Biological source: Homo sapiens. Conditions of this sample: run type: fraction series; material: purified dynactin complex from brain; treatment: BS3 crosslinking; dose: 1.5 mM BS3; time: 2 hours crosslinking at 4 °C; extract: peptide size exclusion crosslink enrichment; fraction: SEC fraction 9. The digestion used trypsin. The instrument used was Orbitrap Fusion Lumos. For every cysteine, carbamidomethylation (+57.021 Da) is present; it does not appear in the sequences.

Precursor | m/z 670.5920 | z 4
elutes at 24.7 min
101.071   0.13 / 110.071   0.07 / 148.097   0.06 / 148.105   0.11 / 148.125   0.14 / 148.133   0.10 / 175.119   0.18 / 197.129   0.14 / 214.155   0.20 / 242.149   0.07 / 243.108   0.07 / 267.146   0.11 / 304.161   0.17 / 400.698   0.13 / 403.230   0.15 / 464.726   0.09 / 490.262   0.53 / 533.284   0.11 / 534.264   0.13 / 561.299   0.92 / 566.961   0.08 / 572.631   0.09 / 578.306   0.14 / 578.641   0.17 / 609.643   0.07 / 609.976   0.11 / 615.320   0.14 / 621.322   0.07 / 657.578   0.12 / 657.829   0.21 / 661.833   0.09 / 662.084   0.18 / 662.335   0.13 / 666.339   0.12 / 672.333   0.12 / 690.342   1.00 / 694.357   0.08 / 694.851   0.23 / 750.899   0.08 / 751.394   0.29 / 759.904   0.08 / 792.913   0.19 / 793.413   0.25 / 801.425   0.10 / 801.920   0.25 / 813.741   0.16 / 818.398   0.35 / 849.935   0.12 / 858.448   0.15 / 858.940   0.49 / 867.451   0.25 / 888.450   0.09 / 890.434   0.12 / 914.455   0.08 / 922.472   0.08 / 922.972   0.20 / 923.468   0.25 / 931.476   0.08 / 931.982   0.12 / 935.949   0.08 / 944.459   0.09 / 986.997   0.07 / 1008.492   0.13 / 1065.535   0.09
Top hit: QLTAHLQDVNRELTNQQEASVER
Reliability: 0.99
Also possible: -
Elemental formula: C110H183N37O41
Theoretical neutral mass: 2678.3372 Da
Cleavages seen: 12 of 22
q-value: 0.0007
Peak identities:
175.12: y1 +R
304.16: y2 +E
403.23: y3 +V
490.26: y4 +S
561.30: y5 +A
690.34: y6 +E
818.40: y7 +Q
944.46: y16++
1008.49: y17++ +Q
242.15: b2 +QL
759.90: b13++
867.45: b15++ +TN
578.64: b15+++
931.48: b16++ +Q
621.32: b16+++
672.33: y6-H2O
400.70: y7-H2O++
464.73: y8-H2O++
935.95: y16-NH3++
533.28: b5-H2O
534.26: b5-NH3
267.15: b5-H2O++
890.43: b8-NH3
694.36: b12-H2O++
694.85: b12-NH3++
750.90: b13-H2O++
751.39: b13-NH3++
801.43: b14-H2O++
801.92: b14-NH3++
858.45: b15-H2O++
858.94: b15-NH3++
922.47: b16-H2O++
922.97: b16-NH3++
987.00: b17-NH3++
101.07: a1
214.16: a2
666.34: precursor-NH3++++
243.11: int. NQ
110.07: immonium H
923.47: b16-NH3++ iso1
931.98: b16++ iso1